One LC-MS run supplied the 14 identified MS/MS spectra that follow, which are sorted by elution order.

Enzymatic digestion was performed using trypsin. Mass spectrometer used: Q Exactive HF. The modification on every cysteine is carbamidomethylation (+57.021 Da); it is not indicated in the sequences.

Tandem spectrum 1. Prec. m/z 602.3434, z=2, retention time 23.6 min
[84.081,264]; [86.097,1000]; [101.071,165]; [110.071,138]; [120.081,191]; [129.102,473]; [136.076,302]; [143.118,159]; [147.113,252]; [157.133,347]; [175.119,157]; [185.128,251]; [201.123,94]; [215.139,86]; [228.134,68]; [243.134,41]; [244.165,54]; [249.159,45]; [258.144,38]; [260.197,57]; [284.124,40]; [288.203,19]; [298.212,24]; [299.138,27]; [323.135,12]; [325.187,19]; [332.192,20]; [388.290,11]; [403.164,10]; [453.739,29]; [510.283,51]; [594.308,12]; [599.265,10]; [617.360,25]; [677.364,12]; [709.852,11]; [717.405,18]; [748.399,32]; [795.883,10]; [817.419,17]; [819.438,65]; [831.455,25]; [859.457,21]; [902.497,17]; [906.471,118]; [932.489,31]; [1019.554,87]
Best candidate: AILSAACELKK, 98%
Monoisotopic mass: 1202.6693 Da
Ion assignments:
m/z 147.11: y1 +K
m/z 388.29: y3 +LK
m/z 677.36: y5 +CE
m/z 748.40: y6 +A
m/z 819.44: y7 +A
m/z 906.47: y8 +S
m/z 453.74: y8(2+)
m/z 1019.55: y9 +L
m/z 510.28: y9(2+)
m/z 185.13: b2 +AI
m/z 298.21: b3 +L
m/z 129.10: y1-H2O
m/z 157.13: a2
m/z 201.12: internal LS
m/z 215.14: internal EL-CO
m/z 243.13: internal EL
m/z 403.16: internal CEL
m/z 84.08: immonium K-NH3
m/z 86.10: immonium L/I

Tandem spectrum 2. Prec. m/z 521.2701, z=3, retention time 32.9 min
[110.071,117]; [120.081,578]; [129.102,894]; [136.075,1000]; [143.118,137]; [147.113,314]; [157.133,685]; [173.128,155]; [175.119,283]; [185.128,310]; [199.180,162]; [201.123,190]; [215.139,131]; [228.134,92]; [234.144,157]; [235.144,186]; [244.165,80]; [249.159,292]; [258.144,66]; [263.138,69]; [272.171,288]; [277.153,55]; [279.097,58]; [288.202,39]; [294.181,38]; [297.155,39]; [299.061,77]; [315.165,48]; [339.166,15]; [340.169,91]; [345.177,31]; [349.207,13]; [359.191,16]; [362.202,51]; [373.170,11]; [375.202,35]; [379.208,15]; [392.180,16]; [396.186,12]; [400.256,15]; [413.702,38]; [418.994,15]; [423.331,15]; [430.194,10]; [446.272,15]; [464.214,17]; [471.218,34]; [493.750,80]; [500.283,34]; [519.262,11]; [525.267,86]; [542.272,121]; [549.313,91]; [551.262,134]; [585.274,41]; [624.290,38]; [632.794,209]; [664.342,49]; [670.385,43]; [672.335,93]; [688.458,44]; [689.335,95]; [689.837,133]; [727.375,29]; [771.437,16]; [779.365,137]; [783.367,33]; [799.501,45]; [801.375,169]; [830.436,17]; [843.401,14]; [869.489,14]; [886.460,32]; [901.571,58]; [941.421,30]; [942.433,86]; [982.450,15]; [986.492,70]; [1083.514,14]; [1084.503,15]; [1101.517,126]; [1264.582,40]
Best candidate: ALIYDGKEFYQSK, 99%
Monoisotopic mass: 1560.7824 Da
Ion assignments:
m/z 147.11: y1 +K
m/z 234.14: y2 +S
m/z 362.20: y3 +Q
m/z 525.27: y4 +Y
m/z 263.14: y4(2+)
m/z 672.34: y5 +F
m/z 801.38: y6 +E
m/z 986.49: y8 +GK
m/z 493.75: y8(2+)
m/z 1101.52: y9 +D
m/z 551.26: y9(2+)
m/z 1264.58: y10 +Y
m/z 632.79: y10(2+)
m/z 689.34: y11(2+) +I
m/z 185.13: b2 +AL
m/z 519.26: b9(2+)
m/z 129.10: y1-H2O
m/z 345.18: y3-NH3
m/z 783.37: y6-H2O
m/z 1083.51: y9-H2O
m/z 157.13: a2
m/z 249.16: internal IY-CO
m/z 258.14: internal KE
m/z 277.15: internal IY
m/z 279.10: internal YD
m/z 297.16: internal GKE-H2O
m/z 315.17: internal GKE
m/z 392.18: internal IYD
m/z 430.19: internal DGKE
m/z 464.21: internal YDGK
m/z 120.08: immonium F
m/z 136.08: immonium Y
m/z 689.84: y11(2+)+i

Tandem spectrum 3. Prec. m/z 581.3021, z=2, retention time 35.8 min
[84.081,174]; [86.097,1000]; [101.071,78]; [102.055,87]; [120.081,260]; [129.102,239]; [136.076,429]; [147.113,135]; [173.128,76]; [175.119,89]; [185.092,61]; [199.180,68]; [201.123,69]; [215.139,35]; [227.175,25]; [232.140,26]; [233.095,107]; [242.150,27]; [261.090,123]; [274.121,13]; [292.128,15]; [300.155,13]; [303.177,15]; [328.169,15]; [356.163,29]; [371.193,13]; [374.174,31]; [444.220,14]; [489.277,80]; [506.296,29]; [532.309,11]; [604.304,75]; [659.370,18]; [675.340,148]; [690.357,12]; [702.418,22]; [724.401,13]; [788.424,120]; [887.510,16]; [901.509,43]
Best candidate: EMILADSVAGR, 99%
Monoisotopic mass: 1160.5860 Da
Ion assignments:
m/z 175.12: y1 +R
m/z 232.14: y2 +G
m/z 303.18: y3 +A
m/z 489.28: y5 +SV
m/z 604.30: y6 +D
m/z 675.34: y7 +A
m/z 788.42: y8 +L
m/z 901.51: y9 +I
m/z 261.09: b2 +EM
m/z 374.17: b3 +I
m/z 356.16: b3-H2O
m/z 102.06: a1
m/z 233.10: a2
m/z 199.18: internal IL-CO
m/z 227.18: internal IL
m/z 300.16: internal LAD
m/z 86.10: immonium L/I

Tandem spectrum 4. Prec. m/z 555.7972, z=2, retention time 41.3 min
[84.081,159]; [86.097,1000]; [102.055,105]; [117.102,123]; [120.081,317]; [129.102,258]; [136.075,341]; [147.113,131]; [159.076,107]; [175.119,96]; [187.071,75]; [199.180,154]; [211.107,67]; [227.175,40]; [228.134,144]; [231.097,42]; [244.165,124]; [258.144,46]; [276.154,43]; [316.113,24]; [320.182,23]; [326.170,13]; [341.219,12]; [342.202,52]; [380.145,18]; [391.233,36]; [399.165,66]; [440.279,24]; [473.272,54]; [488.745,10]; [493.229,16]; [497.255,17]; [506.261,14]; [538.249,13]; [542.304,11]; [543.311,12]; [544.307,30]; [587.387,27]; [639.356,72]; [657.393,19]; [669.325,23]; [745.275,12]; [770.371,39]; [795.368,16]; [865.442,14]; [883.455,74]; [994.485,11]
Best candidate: VQLTYDFPK, 99%
Monoisotopic mass: 1109.5757 Da
Ion assignments:
m/z 147.11: y1 +K
m/z 244.17: y2 +P
m/z 391.23: y3 +F
m/z 506.26: y4 +D
m/z 669.33: y5 +Y
m/z 770.37: y6 +T
m/z 883.46: y7 +L
m/z 228.13: b2 +VQ
m/z 341.22: b3 +L
m/z 129.10: y1-H2O
m/z 865.44: y7-H2O
m/z 994.49: y8-NH3
m/z 497.26: y8-H2O(2+)
m/z 211.11: b2-NH3
m/z 380.15: internal TYD
m/z 493.23: internal LTYD
m/z 84.08: immonium K-NH3
m/z 86.10: immonium L/I
m/z 120.08: immonium F
m/z 136.08: immonium Y

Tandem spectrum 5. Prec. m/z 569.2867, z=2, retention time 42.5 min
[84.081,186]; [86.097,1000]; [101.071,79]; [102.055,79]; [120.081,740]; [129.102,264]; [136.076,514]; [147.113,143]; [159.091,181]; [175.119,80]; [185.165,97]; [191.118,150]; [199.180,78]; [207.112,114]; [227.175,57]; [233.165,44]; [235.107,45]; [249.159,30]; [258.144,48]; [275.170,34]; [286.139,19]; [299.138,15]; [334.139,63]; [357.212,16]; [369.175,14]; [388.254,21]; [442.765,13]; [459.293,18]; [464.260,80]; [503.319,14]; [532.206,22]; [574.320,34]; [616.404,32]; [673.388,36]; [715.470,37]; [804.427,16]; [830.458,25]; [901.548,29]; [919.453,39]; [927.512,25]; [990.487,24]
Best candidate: FADMVDALQK, 99%
Monoisotopic mass: 1136.5536 Da
Ion assignments:
m/z 147.11: y1 +K
m/z 275.17: y2 +Q
m/z 388.25: y3 +L
m/z 459.29: y4 +A
m/z 574.32: y5 +D
m/z 673.39: y6 +V
m/z 804.43: y7 +M
m/z 919.45: y8 +D
m/z 990.49: y9 +A
m/z 334.14: b3 +FAD
m/z 129.10: y1-H2O
m/z 258.14: y2-NH3
m/z 191.12: a2
m/z 286.14: internal VDA
m/z 84.08: immonium K-NH3
m/z 86.10: immonium L/I
m/z 101.07: immonium Q
m/z 120.08: immonium F

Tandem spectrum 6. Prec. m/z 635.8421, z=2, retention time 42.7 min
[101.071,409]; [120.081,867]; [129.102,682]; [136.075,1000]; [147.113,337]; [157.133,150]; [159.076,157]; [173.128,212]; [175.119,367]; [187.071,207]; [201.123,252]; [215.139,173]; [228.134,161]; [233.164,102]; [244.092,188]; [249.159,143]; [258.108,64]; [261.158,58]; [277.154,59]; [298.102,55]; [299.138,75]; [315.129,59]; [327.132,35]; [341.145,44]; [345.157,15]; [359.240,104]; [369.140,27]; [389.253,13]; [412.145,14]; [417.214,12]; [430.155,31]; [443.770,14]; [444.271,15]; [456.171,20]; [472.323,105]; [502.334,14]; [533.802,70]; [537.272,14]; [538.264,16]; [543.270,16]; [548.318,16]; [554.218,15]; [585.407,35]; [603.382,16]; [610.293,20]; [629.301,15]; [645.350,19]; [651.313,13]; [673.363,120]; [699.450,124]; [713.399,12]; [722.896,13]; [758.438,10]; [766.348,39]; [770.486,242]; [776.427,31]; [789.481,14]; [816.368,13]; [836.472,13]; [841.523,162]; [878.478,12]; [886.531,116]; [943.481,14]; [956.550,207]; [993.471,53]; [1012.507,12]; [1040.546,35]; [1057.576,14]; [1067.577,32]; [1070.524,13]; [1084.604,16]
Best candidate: ADQDAANLLLAR, 99%
Monoisotopic mass: 1269.6677 Da
Ion assignments:
m/z 175.12: y1 +R
m/z 359.24: y3 +LA
m/z 472.32: y4 +L
m/z 585.41: y5 +L
m/z 699.45: y6 +N
m/z 770.49: y7 +A
m/z 841.52: y8 +A
m/z 956.55: y9 +D
m/z 1084.60: y10 +Q
m/z 187.07: b2 +AD
m/z 315.13: b3 +Q
m/z 430.16: b4 +D
m/z 1067.58: y10-NH3
m/z 533.80: y10-H2O(2+)
m/z 298.10: b3-NH3
m/z 412.15: b4-H2O
m/z 554.22: b6-H2O
m/z 159.08: a2
m/z 258.11: internal DAA
m/z 101.07: immonium Q

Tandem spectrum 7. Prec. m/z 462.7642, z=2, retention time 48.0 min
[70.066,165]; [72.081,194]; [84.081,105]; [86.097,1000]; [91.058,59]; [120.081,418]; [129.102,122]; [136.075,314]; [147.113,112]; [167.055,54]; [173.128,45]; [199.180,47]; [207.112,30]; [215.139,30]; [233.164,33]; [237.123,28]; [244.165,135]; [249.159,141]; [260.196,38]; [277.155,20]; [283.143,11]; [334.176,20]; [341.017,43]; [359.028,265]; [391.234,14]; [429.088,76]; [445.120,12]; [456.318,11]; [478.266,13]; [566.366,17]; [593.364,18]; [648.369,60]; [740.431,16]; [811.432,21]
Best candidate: LYGISFPK, 99%
Monoisotopic mass: 923.5117 Da
Ion assignments:
m/z 147.11: y1 +K
m/z 244.17: y2 +P
m/z 391.23: y3 +F
m/z 478.27: y4 +S
m/z 648.37: y6 +GI
m/z 811.43: y7 +Y
m/z 277.16: b2 +LY
m/z 334.18: b3 +G
m/z 129.10: y1-H2O
m/z 249.16: a2
m/z 70.07: immonium P
m/z 84.08: immonium K-NH3
m/z 86.10: immonium L/I
m/z 120.08: immonium F
m/z 136.08: immonium Y

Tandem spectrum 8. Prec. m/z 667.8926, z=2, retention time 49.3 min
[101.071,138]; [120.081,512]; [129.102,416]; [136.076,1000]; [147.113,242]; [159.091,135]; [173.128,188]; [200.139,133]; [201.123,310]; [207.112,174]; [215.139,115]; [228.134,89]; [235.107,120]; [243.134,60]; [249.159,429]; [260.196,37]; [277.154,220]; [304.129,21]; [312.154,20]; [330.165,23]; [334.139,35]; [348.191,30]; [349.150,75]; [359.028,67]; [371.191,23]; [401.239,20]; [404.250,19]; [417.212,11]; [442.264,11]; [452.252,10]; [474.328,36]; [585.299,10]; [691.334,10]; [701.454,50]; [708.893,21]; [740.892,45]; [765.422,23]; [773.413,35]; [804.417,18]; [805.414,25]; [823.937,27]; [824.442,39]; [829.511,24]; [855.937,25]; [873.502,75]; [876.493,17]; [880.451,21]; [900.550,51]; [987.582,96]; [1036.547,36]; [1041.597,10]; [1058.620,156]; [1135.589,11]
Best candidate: LYASAQNLLTIK, 90%
Monoisotopic mass: 1333.7606 Da
Ion assignments:
m/z 147.11: y1 +K
m/z 260.20: y2 +I
m/z 474.33: y4 +LT
m/z 701.45: y6 +NL
m/z 829.51: y7 +Q
m/z 900.55: y8 +A
m/z 987.58: y9 +S
m/z 1058.62: y10 +A
m/z 277.15: b2 +LY
m/z 348.19: b3 +A
m/z 129.10: y1-H2O
m/z 442.26: y8-NH3(2+)
m/z 1041.60: y10-NH3
m/z 417.21: b4-H2O
m/z 249.16: a2
m/z 200.14: internal NL-CO
m/z 207.11: internal YA-CO
m/z 215.14: internal LT
m/z 228.13: internal NL
m/z 235.11: internal YA
m/z 101.07: immonium Q
m/z 136.08: immonium Y

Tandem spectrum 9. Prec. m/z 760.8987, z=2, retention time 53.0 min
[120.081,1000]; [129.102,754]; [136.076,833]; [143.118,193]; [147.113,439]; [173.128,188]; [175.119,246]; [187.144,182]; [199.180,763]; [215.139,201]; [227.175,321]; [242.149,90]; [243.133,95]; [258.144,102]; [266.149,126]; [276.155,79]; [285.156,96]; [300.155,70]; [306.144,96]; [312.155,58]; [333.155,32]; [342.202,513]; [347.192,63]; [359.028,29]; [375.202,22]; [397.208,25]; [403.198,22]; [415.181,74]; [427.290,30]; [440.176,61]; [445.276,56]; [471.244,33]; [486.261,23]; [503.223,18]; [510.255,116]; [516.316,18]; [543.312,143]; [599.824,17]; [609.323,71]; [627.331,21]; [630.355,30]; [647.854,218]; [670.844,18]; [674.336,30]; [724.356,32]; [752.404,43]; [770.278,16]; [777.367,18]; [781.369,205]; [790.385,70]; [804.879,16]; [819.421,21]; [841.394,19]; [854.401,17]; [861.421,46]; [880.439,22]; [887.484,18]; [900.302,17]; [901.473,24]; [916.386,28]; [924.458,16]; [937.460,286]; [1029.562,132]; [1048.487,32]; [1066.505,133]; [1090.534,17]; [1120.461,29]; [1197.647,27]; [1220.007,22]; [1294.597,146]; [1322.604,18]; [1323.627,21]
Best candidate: IIDIEGVGDVYAEK, 99%
Monoisotopic mass: 1519.7770 Da
Ion assignments:
m/z 147.11: y1 +K
m/z 276.16: y2 +E
m/z 347.19: y3 +A
m/z 510.26: y4 +Y
m/z 609.32: y5 +V
m/z 724.36: y6 +D
m/z 781.37: y7 +G
m/z 880.44: y8 +V
m/z 937.46: y9 +G
m/z 1066.51: y10 +E
m/z 227.18: b2 +II
m/z 342.20: b3 +D
m/z 129.10: y1-H2O
m/z 258.14: y2-H2O
m/z 1048.49: y10-H2O
m/z 199.18: a2
m/z 215.14: internal IE-CO
m/z 243.13: internal IE
m/z 300.16: internal IEG
m/z 415.18: internal DIEG
m/z 471.24: internal IDIE
m/z 136.08: immonium Y

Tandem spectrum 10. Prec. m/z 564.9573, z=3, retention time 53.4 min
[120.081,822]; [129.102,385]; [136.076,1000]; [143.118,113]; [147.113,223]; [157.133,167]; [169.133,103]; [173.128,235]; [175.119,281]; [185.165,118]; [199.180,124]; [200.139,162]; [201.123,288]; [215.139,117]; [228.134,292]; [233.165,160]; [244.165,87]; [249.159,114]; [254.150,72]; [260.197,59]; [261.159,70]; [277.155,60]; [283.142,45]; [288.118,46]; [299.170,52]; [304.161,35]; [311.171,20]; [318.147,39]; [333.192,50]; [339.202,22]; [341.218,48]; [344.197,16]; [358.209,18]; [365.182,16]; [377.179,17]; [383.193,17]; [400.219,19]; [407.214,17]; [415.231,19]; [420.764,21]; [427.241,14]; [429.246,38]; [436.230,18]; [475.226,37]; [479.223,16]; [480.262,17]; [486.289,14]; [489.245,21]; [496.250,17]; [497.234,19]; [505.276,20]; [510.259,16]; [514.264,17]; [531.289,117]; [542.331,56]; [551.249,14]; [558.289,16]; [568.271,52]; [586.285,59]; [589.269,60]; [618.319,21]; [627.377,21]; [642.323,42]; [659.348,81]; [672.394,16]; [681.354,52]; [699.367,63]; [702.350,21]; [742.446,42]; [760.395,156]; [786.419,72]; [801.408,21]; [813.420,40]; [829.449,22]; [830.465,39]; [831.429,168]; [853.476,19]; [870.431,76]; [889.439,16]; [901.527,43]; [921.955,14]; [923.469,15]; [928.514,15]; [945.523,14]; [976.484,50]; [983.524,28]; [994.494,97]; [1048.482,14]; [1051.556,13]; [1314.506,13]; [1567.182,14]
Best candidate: QGITDALYATQNLER, 99%
Monoisotopic mass: 1691.8479 Da
Ion assignments:
m/z 175.12: y1 +R
m/z 304.16: y2 +E
m/z 531.29: y4 +NL
m/z 659.35: y5 +Q
m/z 760.40: y6 +T
m/z 831.43: y7 +A
m/z 994.49: y8 +Y
m/z 299.17: b3 +QGI
m/z 400.22: b4 +T
m/z 586.29: b6 +DA
m/z 699.37: b7 +L
m/z 514.26: y4-NH3
m/z 642.32: y5-NH3
m/z 813.42: y7-H2O
m/z 407.21: y7-H2O(2+)
m/z 976.48: y8-H2O
m/z 383.19: b4-NH3
m/z 497.23: b5-H2O
m/z 568.27: b6-H2O
m/z 681.35: b7-H2O
m/z 558.29: a6
m/z 288.12: internal TDA
m/z 136.08: immonium Y

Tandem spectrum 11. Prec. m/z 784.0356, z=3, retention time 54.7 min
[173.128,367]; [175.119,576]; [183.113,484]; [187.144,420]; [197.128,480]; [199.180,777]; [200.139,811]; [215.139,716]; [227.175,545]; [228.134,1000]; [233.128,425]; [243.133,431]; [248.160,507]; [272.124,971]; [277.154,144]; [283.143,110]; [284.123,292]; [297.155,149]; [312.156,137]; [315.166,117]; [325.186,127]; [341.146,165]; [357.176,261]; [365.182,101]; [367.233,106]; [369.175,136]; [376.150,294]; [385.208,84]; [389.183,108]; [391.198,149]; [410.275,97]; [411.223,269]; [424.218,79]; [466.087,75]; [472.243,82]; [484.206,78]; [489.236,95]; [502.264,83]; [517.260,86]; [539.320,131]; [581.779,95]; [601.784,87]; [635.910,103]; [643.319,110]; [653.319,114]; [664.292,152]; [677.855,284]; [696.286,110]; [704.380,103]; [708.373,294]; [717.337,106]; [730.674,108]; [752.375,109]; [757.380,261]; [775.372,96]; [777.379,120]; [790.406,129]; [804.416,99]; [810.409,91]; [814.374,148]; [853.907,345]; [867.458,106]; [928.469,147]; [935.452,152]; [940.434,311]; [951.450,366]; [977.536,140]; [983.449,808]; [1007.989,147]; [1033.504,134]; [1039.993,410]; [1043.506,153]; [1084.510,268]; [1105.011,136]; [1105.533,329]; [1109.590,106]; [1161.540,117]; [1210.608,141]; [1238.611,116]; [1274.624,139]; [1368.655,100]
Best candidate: AAELSGDFKELM(+15.99)DLCDKYTK, 90%
Monoisotopic mass: 2349.0869 Da
Ion assignments:
m/z 248.16: y2 +TK
m/z 411.22: y3 +Y
m/z 539.32: y4 +K
m/z 814.37: y6 +CD
m/z 853.91: y13(2+)
m/z 983.45: y16(2+) +SGD
m/z 1039.99: y17(2+) +L
m/z 272.12: b3 +AAE
m/z 385.21: b4 +L
m/z 472.24: b5 +S
m/z 1238.61: y10-CH4SO
m/z 951.45: y16-CH4SO(2+)
m/z 1007.99: y17-CH4SO(2+)

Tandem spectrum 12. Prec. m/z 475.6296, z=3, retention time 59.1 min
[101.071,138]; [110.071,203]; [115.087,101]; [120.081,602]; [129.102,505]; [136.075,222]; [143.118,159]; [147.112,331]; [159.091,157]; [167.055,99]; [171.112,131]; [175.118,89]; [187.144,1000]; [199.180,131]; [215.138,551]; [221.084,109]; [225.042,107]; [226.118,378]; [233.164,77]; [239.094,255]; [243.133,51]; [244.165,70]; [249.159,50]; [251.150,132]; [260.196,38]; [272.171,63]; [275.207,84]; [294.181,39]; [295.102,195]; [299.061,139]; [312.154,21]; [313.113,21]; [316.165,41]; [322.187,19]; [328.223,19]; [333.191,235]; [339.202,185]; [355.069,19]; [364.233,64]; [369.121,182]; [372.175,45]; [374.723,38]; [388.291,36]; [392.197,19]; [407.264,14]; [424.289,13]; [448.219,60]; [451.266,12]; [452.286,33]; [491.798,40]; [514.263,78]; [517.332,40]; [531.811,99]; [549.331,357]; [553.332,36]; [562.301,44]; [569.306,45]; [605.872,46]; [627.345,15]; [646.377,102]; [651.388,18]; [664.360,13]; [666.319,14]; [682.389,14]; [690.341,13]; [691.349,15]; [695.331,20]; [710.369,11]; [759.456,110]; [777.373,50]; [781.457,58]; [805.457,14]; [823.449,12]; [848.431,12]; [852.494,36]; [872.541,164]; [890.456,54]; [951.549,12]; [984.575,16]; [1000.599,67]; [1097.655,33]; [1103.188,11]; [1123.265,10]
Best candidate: TLIPQLIEELKK, 99%
Monoisotopic mass: 1423.8650 Da
Ion assignments:
m/z 147.11: y1 +K
m/z 275.21: y2 +K
m/z 388.29: y3 +L
m/z 517.33: y4 +E
m/z 646.38: y5 +E
m/z 759.46: y6 +I
m/z 872.54: y7 +L
m/z 1000.60: y8 +Q
m/z 1097.66: y9 +P
m/z 549.33: y9(2+)
m/z 605.87: y10(2+) +I
m/z 215.14: b2 +TL
m/z 328.22: b3 +I
m/z 553.33: b5 +PQ
m/z 129.10: y1-H2O
m/z 491.80: y8-H2O(2+)
m/z 407.26: b4-H2O
m/z 187.14: a2
m/z 339.20: internal IPQ
m/z 372.18: internal IEE
m/z 452.29: internal LIPQ
m/z 710.37: internal PQLIEE
m/z 101.07: immonium Q

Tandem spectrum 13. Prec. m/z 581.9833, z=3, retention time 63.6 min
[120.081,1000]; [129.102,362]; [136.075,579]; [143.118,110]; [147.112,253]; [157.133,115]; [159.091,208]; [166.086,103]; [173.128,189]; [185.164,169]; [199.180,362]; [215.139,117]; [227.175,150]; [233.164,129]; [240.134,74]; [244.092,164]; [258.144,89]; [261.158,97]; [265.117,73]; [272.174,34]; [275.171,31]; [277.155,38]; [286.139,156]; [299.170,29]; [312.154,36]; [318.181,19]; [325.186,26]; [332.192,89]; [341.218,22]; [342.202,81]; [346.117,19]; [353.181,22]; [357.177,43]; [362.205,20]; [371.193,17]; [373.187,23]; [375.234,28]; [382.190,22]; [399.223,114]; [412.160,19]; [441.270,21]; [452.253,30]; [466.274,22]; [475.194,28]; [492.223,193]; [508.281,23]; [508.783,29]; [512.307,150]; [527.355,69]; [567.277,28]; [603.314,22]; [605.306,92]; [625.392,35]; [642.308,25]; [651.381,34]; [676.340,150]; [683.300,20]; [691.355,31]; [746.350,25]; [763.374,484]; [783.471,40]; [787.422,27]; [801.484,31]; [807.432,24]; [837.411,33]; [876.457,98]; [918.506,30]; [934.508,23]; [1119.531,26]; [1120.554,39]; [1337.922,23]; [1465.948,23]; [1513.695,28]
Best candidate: IIDVAINEISAICGQK, 99%
Monoisotopic mass: 1742.9237 Da
Ion assignments:
m/z 147.11: y1 +K
m/z 275.17: y2 +Q
m/z 332.19: y3 +G
m/z 492.22: y4 +C
m/z 605.31: y5 +I
m/z 676.34: y6 +A
m/z 763.37: y7 +S
m/z 382.19: y7(2+)
m/z 876.46: y8 +I
m/z 227.18: b2 +II
m/z 342.20: b3 +D
m/z 441.27: b4 +V
m/z 512.31: b5 +A
m/z 625.39: b6 +I
m/z 129.10: y1-H2O
m/z 258.14: y2-NH3
m/z 475.19: y4-NH3
m/z 746.35: y7-NH3
m/z 373.19: y7-H2O(2+)
m/z 199.18: a2
m/z 286.14: internal DVA
m/z 299.17: internal AIN
m/z 346.12: internal CGQ
m/z 357.18: internal INE
m/z 399.22: internal IDVA

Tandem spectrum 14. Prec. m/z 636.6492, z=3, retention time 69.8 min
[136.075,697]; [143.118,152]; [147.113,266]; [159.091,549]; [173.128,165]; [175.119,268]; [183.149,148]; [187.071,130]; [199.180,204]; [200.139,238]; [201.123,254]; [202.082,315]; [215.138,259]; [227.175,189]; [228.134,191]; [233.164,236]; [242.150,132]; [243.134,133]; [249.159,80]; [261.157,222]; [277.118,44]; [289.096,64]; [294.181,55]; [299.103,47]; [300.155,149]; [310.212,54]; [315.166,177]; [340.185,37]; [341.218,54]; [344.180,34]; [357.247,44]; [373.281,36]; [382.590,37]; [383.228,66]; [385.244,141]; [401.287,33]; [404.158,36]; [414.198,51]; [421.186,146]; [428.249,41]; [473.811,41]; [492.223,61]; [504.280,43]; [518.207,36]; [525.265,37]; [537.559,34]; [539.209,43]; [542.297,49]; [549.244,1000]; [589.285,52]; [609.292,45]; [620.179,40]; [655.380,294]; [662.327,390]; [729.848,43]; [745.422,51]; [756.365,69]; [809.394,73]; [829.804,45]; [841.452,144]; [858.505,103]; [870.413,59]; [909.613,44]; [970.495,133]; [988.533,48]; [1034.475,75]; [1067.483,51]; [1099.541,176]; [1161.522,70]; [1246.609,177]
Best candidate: KLGDQLWEEFLGACNK, 99%
Monoisotopic mass: 1906.9247 Da
Ion assignments:
m/z 147.11: y1 +K
m/z 261.16: y2 +N
m/z 421.19: y3 +C
m/z 492.22: y4 +A
m/z 549.24: y5 +G
m/z 662.33: y6 +L
m/z 809.39: y7 +F
m/z 1067.48: y9 +EE
m/z 542.30: b5
m/z 655.38: b6 +L
m/z 841.45: b7 +W
m/z 970.50: b8 +E
m/z 1099.54: b9 +E
m/z 1246.61: b10 +F
m/z 404.16: y3-NH3
m/z 525.27: b5-NH3
m/z 242.15: internal LGA
m/z 289.10: internal GAC
m/z 414.20: internal LGDQ
m/z 159.09: immonium W